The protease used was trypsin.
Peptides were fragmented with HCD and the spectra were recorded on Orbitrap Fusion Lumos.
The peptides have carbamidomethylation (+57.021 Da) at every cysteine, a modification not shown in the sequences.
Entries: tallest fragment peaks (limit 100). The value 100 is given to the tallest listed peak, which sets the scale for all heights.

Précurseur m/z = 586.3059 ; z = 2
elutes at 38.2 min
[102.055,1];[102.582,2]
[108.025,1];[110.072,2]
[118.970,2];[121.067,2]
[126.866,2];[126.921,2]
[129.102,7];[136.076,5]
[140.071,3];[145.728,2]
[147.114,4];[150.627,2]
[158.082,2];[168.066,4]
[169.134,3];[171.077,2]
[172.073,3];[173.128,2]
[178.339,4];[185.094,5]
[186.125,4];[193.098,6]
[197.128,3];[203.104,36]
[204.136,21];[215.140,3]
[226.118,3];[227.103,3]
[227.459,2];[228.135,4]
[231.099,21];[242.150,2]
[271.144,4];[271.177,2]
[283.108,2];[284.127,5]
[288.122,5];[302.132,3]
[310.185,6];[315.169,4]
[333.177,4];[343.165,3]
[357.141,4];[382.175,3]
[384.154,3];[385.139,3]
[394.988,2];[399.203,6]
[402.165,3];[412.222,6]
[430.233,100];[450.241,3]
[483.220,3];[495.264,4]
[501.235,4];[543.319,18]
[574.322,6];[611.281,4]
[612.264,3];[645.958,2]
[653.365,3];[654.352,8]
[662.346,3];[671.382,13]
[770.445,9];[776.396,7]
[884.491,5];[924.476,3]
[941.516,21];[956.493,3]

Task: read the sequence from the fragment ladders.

Precursor (2+) at m/z 586.3059: neutral mass 1170.597 Da.

The y series is read from the C-terminus and starts from water plus a proton (19.018):
y1 147.114: +128.096 = K
y2 204.136: +57.022 = G
y3 333.177: +129.041 = E
y4 430.233: +97.056 = P
y5 543.319: +113.086 = L/I
y6 671.382: +128.063 = Q
y7 770.445: +99.063 = V
y8 884.491: +114.046 = N
y9 941.516: +57.025 = G
From the final y ion to the full peptide (MH+): 230.09 = perhaps E + T (order unknown)

b series (read from the N-terminus; start 1.007, a proton):
b2 231.099: +230.092 = perhaps E + T, or M + V (order unknown)
b3 288.122: +57.023 = G
b4 402.165: +114.043 = N
b5 501.235: +99.070 = V

Together the steps give {230.092}GNVQLPEGK, with each open stretch written as its mass. L = Leu or Ile.

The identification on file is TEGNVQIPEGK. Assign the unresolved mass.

230.092: TE, 230.090 by calculation
Calculated mass 1170.588 Da; observed 1170.597 Da.

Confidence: 99%
Peak identities:
102.06,immonium E
129.10,y1-H2O
147.11,y1
172.07,int GN
186.13,y2-H2O
203.10,a2
204.14,y2
227.10,int PE
228.14,int VQ
231.10,b2
242.15,int QI
271.14,int GNV
284.13,int PEG
288.12,b3
315.17,y3-H2O
333.18,y3
384.15,b4-H2O
385.14,b4-NH3
399.20,int GNVQ
402.17,b4
412.22,y4-H2O
430.23,y4
483.22,b5-H2O
501.24,b5
543.32,y5
611.28,b6-H2O
612.26,b6-NH3
653.37,y6-H2O
654.35,y6-NH3
671.38,y6
770.45,y7
884.49,y8
924.48,y9-NH3
941.52,y9